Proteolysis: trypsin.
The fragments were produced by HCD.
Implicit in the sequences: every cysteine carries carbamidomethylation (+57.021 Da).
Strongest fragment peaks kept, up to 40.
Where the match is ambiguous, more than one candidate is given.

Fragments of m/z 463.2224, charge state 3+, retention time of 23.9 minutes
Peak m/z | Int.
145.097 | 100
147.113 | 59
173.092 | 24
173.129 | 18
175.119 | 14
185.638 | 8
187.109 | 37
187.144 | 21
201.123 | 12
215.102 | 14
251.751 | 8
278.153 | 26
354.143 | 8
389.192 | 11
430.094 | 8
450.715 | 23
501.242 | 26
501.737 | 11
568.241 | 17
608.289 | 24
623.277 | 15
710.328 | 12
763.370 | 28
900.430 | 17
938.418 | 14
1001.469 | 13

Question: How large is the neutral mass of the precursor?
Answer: From (m/z − 1.00728) × 3 we get 1386.645 Da.

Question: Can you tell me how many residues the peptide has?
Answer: Its length is 12 residues.

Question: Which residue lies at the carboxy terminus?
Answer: Lysine [K].

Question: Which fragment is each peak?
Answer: 147.113 = y1, 278.153 = y2, 763.370 = y6, 900.430 = y7, 450.715 = y7 2+, 1001.469 = y8, 501.242 = y8 2+, 608.289 = y10 2+, 173.092 = b2, 389.192 = y3-H2O, 145.097 = a2, 173.129 = int VT-CO, 187.109 = int DV-CO, 201.123 = int VT, 215.102 = int DV, 354.143 = int THD

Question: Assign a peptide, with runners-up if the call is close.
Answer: TADVTHDLQEMK (confidence 99%)